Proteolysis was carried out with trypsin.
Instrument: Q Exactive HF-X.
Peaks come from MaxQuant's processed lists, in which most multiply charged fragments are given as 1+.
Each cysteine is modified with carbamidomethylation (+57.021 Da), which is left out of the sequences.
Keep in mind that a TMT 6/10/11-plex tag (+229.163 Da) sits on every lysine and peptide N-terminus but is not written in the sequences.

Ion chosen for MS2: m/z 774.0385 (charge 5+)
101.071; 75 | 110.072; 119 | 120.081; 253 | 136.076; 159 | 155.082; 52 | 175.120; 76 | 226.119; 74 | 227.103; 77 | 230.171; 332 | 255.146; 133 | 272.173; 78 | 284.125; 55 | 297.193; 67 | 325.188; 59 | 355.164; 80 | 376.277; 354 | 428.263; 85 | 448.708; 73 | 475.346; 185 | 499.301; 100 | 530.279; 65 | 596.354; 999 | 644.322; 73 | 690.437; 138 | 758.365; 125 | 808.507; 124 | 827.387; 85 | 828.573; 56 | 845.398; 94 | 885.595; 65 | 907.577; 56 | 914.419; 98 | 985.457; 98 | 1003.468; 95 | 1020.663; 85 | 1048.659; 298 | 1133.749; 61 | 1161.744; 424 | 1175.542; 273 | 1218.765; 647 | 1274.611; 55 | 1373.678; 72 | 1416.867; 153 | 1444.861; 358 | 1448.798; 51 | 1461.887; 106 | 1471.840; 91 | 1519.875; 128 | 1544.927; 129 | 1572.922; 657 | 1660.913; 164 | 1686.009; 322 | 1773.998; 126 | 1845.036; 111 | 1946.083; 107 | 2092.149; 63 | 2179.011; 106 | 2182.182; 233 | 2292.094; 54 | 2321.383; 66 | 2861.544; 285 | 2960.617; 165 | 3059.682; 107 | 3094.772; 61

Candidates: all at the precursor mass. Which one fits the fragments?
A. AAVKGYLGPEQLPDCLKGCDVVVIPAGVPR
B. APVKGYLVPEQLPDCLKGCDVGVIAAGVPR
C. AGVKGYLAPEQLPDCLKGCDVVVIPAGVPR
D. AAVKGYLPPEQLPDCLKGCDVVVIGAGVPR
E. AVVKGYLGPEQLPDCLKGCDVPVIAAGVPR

A, that is, AAVKGYLGPEQLPDCLKGCDVVVIPAGVPR.

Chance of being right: 0.99
Fragment annotation: 596.354 y6; 1572.922 b11; 1218.765 b8; 1161.744 b7; 1444.861 b10; 230.171 tag ion; 1686.009 b12; 1048.659 b6; 136.076 Y immonium; 1416.867 a10; 255.146 y2-NH3; 1544.927 a11; 808.507 y8; 499.301 y5; 428.263 y4; 1020.663 a6; 355.164 int(PEQ); 272.173 y2; 227.103 int(PE); 175.120 y1; 101.071 Q immonium; 226.119 int(PAG); 885.595 b5; 1133.749 a7; 325.188 int(PAGV); 907.577 y9; 828.573 b4; 284.125 int(GPE); 155.082 int(GP)